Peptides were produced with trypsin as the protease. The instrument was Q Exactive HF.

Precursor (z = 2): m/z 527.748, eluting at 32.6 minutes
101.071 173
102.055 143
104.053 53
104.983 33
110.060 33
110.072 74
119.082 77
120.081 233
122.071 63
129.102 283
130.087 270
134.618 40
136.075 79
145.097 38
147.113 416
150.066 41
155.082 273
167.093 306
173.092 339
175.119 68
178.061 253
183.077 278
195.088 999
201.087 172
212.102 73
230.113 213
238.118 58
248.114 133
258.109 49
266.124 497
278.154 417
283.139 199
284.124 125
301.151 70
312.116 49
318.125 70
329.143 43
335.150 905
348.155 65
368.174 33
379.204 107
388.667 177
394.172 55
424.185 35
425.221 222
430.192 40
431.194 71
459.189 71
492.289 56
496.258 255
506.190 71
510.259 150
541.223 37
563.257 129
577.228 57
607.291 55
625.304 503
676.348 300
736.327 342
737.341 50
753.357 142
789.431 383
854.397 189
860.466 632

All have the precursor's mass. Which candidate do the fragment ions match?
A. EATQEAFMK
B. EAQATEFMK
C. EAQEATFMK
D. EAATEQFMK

Answer: A
In terms of matched b and y ions, the counts are 9 for A, 6 for B, 6 for C and 5 for D.

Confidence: very strong, 99%
Peak assignments: 147.113 -> y1, 278.154 -> y2, 425.221 -> y3, 496.258 -> y4, 625.304 -> y5, 753.357 -> y6, 854.397 -> y7, 201.087 -> b2, 430.192 -> b4, 129.102 -> y1-H2O, 130.087 -> y1-NH3, 607.291 -> y5-H2O, 736.327 -> y6-NH3, 368.174 -> y6-H2O²⁺, 183.077 -> b2-H2O, 284.124 -> b3-H2O, 541.223 -> b5-H2O, 102.055 -> a1, 173.092 -> a2, 283.139 -> internal ATQ-H2O, 301.151 -> internal ATQ, 329.143 -> internal QEA, 348.155 -> internal EAF, 101.071 -> immonium Q, 104.053 -> immonium M, 120.081 -> immonium F
Probable co-eluting peptide: GHALLIDC[Carbamidomethyl]R, charge 2, m/z 527.78; its peaks: 175.119 -> y1, 195.088 -> b2, 266.124 -> b3, 335.150 -> y2, 492.289 -> b5, 563.257 -> y4, 676.348 -> y5, 789.431 -> y6, 860.466 -> y7